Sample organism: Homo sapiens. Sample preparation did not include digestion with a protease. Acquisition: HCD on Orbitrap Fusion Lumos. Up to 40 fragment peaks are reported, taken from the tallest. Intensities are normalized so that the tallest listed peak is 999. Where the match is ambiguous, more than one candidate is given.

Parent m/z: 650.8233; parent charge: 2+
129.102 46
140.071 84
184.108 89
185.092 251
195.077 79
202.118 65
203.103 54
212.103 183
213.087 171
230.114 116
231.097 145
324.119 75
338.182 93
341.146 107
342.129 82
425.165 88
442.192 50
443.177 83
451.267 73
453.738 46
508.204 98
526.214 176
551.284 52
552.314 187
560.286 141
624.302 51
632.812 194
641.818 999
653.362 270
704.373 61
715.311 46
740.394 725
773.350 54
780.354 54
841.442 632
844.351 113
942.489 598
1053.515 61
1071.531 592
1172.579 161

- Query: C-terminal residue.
  Tyrosine (Y)

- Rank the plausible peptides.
  AGTETTSTTLRY, 99%

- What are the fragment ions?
  internal TT-H2O 185.092
a3 202.118
internal TT 203.103
b3-H2O 212.103
internal TE-H2O 213.087
b3 230.114
internal TE 231.097
y2 338.182
b4-H2O 341.146
b5-H2O 442.192
y3 451.267
b11-H2O++ 551.284
y4 552.314
b11++ 560.286
precursor-H2O++ 641.818
y5 653.362
y6 740.394
y7 841.442
y8 942.489
y9-H2O 1053.515
y9 1071.531
y10 1172.579

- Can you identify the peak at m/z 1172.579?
  It is y10 at m/z 1172.579: the last 10 residues (TETTSTTLRY), charge 1+.

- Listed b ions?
  b3 and b11.

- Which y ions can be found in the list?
  y2, y3, y4, y5, y6, y7, y8, y9 and y10.